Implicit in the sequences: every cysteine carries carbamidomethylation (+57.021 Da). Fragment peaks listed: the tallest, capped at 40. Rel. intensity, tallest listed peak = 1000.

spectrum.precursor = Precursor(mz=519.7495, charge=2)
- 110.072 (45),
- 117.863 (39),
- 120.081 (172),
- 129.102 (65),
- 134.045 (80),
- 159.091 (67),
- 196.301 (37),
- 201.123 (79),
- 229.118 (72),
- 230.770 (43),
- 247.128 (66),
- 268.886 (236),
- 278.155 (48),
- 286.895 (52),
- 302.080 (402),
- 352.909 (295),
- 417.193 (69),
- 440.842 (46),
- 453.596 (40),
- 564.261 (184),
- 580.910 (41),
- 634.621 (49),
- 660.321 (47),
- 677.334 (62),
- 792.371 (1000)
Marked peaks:
134.045	y1 +D
247.128	y2 +L
417.193	b3 +RME
564.261	b4 +F
792.371	b6 +LD
229.118	y2-H2O
660.321	b5-NH3
120.081	imm(F)
Assignment: RMEFLDLD
Posterior probability: 0.99
Other candidates: none
Precursor mass error: -0.7 ppm | Share of listed intensity explained: 51% | Bond coverage: 4 of 7 | Precursor neutral mass: 1037.484 Da

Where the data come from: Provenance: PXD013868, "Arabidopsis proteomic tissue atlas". Species: Arabidopsis thaliana. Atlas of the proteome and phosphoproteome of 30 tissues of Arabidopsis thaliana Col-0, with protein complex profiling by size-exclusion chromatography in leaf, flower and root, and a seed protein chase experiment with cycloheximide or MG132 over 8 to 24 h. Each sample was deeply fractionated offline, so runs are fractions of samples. Digestion protease: trypsin. Instrument and fragmentation method: Q Exactive HF, HCD.